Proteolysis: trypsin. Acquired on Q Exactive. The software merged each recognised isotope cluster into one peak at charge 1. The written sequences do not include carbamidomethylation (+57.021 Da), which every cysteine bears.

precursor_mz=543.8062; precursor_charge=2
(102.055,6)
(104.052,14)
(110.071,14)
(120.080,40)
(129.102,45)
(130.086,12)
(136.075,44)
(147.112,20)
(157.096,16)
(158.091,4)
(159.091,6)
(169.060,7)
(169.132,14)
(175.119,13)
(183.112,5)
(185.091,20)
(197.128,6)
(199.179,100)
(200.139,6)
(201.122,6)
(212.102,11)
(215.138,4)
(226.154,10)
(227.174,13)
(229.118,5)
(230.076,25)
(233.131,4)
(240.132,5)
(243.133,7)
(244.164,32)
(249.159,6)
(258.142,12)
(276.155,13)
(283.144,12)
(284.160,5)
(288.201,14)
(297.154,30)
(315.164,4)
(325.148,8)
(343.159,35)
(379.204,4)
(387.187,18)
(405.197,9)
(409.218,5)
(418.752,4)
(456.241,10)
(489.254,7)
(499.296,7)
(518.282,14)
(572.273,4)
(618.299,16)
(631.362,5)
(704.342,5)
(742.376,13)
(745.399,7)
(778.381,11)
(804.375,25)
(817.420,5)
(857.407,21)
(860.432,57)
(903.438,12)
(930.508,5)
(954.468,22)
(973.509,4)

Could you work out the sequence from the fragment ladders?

With m/z 543.8062 and charge 2+, the precursor has a neutral mass of 1085.598 Da.

y ladder (C-terminus first), start = water + proton (19.018):
y1 147.112: +128.094 = K
y2 276.155: +129.043 = E
y3 405.197: +129.042 = E
y4 518.282: +113.085 = L/I
y5 631.362: +113.080 = L/I
y6 745.399: +114.037 = N
y7 860.432: +115.033 = D
y8 973.509: +113.077 = L/I
Intact peptide (MH+) less the final y ion: 113.10 = L/I

Reading the b ions from the N-terminus, with a proton (1.007) as the start:
b2 227.174: +226.167 = perhaps L/I + L/I
b4 456.241: +229.067 = a gap, perhaps D + N

The peptide assignment is LIDNLLEEK, for which the calculated mass is 1085.597 Da. These steps cannot tell L from I.

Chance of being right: 0.99
Fragment annotation: 102.055 immonium E; 129.102 y1-H2O; 130.086 y1-NH3; 147.112 y1; 199.179 a2; 227.174 b2; 258.142 y2-H2O; 276.155 y2; 343.159 int(IDN); 387.187 y3-H2O; 405.197 y3; 456.241 b4; 518.282 y4; 631.362 y5; 745.399 y6; 860.432 y7; 973.509 y8